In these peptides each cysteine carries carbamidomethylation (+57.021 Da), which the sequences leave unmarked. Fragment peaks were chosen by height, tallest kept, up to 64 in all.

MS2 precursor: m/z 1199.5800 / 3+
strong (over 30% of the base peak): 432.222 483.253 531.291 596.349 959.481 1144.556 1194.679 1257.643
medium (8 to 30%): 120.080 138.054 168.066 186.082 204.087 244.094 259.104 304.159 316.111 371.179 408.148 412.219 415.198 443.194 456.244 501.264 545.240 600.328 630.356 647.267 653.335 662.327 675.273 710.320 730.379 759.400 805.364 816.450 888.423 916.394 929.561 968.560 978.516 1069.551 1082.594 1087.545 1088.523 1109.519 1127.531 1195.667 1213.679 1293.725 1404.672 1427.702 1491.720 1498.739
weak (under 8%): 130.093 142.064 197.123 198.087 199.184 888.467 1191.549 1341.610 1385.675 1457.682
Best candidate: ASGATILSTLANLEGEETFEASM(ox)LGQAEEVVQER [90%]
Mods: oxidation on M23
Precursor error: -0.5 ppm
Bond coverage: 14 of 33
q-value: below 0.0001
Precursor neutral mass: 3595.718 Da
Identified fragments: 120.080 -> immonium F, 198.087 -> b3-18, 304.159 -> y2, 316.111 -> EGE internal, 415.198 -> y3-17, 432.222 -> y3, 456.244 -> EVVQ internal, 483.253 -> b6-18, 501.264 -> b6, 531.291 -> y4, 596.349 -> b7-18, 630.356 -> y5, 759.400 -> y6, 959.481 -> y8, 968.560 -> b11-18, 1082.594 -> b12-18, 1087.545 -> y9, 1127.531 -> y10-17, 1144.556 -> y10, 1195.667 -> b13-18, 1213.679 -> b13, 1257.643 -> y11, 1341.610 -> y24^2, 1404.672 -> y12, 1491.720 -> y13

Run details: The sample originates from Sus scrofa domesticus. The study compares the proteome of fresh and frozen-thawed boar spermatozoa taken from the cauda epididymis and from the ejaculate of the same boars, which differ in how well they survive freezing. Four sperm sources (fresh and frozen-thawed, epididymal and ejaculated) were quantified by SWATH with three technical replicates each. Sample conditions: material: spermatozoa. Protein cleavage by trypsin. Source instrument: TripleTOF 5600.